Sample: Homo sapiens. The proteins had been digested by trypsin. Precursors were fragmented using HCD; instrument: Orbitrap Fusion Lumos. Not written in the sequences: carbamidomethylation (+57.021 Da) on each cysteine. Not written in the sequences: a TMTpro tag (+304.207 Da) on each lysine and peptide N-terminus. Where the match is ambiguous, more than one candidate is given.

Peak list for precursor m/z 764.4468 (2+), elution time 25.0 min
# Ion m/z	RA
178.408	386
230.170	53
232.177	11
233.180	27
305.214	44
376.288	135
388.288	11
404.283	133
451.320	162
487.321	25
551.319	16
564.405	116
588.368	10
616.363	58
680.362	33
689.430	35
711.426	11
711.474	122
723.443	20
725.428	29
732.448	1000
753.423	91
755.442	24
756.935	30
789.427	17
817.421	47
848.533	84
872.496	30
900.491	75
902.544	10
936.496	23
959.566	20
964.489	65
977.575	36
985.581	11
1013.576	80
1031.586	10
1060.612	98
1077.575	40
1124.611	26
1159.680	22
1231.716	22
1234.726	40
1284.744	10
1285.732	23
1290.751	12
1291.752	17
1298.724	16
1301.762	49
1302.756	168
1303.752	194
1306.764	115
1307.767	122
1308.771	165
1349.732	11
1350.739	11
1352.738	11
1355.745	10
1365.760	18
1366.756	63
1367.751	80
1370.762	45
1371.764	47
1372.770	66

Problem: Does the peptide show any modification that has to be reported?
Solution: Yes: oxidation on M2.

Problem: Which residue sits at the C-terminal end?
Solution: K, that is, lysine.

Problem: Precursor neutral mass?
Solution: The expression (m/z − 1.00728) × 2 evaluates to 1526.879 Da.

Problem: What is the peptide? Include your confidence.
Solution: VM(ox)EHFIK, 99%

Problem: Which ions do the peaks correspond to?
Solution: {"451.320": "y1+", "564.405": "y2+", "711.474": "y3+", "848.533": "y4+", "977.575": "y5+", "1124.611": "y6+", "404.283": "b1+", "551.319": "b2+", "680.362": "b3+", "817.421": "b4+", "964.489": "b5+", "1077.575": "b6+", "959.566": "y5-H2O+", "1060.612": "y6-CH4SO+", "487.321": "b2-CH4SO+", "616.363": "b3-CH4SO+", "753.423": "b4-CH4SO+", "900.491": "b5-CH4SO+", "1013.576": "b6-CH4SO+", "376.288": "a1+", "789.427": "a4+", "936.496": "a5+", "732.448": "precursor-CH4SO++", "755.442": "precursor-H2O++", "305.214": "tag ion"}